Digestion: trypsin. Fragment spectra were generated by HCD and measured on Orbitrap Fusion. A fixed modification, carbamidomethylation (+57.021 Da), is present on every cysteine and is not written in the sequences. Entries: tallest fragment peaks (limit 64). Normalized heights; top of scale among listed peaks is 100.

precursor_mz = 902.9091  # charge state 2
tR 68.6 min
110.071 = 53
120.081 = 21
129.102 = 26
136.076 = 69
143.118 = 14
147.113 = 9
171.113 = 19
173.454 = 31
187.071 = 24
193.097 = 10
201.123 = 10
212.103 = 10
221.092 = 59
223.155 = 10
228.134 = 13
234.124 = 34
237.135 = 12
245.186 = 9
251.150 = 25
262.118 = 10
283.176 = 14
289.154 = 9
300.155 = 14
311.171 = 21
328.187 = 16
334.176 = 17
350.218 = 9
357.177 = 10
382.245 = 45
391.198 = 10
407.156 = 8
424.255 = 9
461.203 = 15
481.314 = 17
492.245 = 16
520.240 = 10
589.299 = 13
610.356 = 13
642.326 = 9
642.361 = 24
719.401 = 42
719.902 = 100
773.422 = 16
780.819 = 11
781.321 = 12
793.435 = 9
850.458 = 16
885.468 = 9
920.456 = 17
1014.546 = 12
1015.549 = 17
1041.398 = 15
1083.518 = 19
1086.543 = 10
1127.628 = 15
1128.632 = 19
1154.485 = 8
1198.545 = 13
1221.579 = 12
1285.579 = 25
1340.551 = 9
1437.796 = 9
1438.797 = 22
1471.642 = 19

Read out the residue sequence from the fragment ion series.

In neutral form, the 2+ precursor at m/z 902.9091 has a mass of 1803.804 Da.

y-ion series, C-terminus onward, starting at 19.018 (water plus a proton):
y2 245.186: +226.168 = a gap consistent with L/I + L/I
y3 382.245: +137.059 = H
y4 481.314: +99.069 = V
y5 610.356: +129.042 = E
y6 773.422: +163.066 = Y
y7 920.456: +147.034 = M(+15.99)
y8 1083.518: +163.062 = Y
y9 1198.545: +115.027 = D
y10 1285.579: +87.034 = S
y 1471.642: +186.063 = a gap that may be W, or A + D, or E + G (this step gives no order)
Spacing between the final y ion and MH+: 333.17 = a gap, not read here

From the N-terminus, the b series, with one proton (1.007) as its origin:
b2 221.092: +220.085 = a gap that may be G + Y (this step gives no order)
b3 334.176: +113.084 = L/I
b4 391.198: +57.022 = G
b5 520.240: +129.042 = E

These steps get as far as <220.085>LGESDYM[Oxidation]YEVH<226.168>, leaving the gaps open. L is written for L/I.

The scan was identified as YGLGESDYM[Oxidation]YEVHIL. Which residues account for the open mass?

YG weighs 220.085, for the gap of 220.085.
IL weighs 226.168, for the gap of 226.168.
The peptide's calculated mass is 1803.803 Da.

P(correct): 99%
Marked peaks: imm(H) at 110.071, imm(Y) at 136.076, a(2) at 193.097, b(2) at 221.092, internal-GLG at 228.134, y(2) at 245.186, internal-LGE at 300.155, b(3) at 334.176, internal-VHI at 350.218, internal-GLGE at 357.177, y(3) at 382.245, b(4) at 391.198, y(4) at 481.314, a(5) at 492.245, b(5) at 520.240, y(5) at 610.356, y(6) at 773.422, b(13)^2 at 780.819, b(13)^2 13C at 781.321, y(7) at 920.456, y(8) at 1083.518, y(9) at 1198.545, y(10)-CH4SO at 1221.579, y(10) at 1285.579, y(12) at 1471.642